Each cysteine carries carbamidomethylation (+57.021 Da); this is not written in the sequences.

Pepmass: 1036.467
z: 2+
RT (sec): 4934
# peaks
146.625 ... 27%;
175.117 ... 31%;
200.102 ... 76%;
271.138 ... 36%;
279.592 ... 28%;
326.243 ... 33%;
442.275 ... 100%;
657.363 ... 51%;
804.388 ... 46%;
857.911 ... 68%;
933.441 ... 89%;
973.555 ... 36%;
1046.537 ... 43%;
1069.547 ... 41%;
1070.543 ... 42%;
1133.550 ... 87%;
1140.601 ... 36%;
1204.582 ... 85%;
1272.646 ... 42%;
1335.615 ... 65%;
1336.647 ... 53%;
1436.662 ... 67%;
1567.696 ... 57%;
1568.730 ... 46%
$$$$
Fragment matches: 175.117 y1 +R | 442.275 y4 +PAV | 657.363 y6 +TN | 804.388 y7 +M[Oxidation] | 933.441 y8 +E | 1046.537 y9 +L | 1133.550 y10 +S | 1204.582 y11 +A | 1335.615 y12 +M | 1436.662 y13 +T | 1567.696 y14 +M | 200.102 b2 +AQ | 271.138 b3 +A | 1069.547 y10-CH4SO | 1070.543 y10-CH4SO+i
Suggested sequence: AQASM[Oxidation]MTMASLEM[Oxidation]TNPAVR
ID confidence: likely, 80%
Not ruled out: AQASMM[Oxidation]TMASLEM[Oxidation]TNPAVR [unlikely, 15%]
Source protein: Spore coat protein (BATR1942_02180, A0ABM5LUP9)
Position in protein: 107-125
Observed mass: 2070.919 Da

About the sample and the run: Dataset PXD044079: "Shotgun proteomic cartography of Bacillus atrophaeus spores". The sample under study is from Bacillus atrophaeus ATCC 9372. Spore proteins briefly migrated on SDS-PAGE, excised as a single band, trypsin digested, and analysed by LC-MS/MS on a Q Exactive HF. Sample conditions: strain: ATCC 9372; material: spores; extract: SDS-PAGE single band, trypsin digest. Digested with trypsin. Instrument for these spectra: Q Exactive HF.